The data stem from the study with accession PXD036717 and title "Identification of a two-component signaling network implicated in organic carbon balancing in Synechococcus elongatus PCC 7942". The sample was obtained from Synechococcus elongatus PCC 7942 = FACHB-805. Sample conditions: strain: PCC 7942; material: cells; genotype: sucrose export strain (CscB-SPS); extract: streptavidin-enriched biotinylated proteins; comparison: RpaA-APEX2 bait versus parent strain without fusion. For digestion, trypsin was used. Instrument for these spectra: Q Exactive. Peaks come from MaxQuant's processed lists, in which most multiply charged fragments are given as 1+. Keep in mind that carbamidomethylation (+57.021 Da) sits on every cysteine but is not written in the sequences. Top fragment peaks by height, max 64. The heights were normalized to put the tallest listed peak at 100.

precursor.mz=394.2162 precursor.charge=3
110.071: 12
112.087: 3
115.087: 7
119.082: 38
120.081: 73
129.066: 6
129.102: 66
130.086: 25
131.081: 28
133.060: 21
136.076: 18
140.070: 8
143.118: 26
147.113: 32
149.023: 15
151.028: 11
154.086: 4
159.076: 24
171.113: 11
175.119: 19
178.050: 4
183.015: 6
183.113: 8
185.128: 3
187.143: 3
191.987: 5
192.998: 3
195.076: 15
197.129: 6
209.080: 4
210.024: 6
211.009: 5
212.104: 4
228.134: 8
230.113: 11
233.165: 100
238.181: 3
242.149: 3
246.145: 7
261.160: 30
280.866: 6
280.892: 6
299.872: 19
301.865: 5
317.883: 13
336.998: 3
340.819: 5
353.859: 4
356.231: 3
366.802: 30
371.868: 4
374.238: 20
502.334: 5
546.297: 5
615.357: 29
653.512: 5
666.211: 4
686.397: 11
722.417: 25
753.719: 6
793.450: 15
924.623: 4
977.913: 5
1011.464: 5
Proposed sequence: TQSAAGYKAGVK
Match probability: 0.99
Modified residues: none
Precursor error: +1.7 ppm
Explained intensity: 24%
Protein's organism: Synechococcus elongatus
Assignments: y1 = 147.113 | y4 = 374.238 | y5 = 502.334 | y7 = 722.417 | y8 = 793.450 | b2 = 230.113 | y1-H2O = 129.102 | y1-NH3 = 130.086 | y4-H2O = 356.231 | b2-H2O = 212.104 | immonium Y = 136.076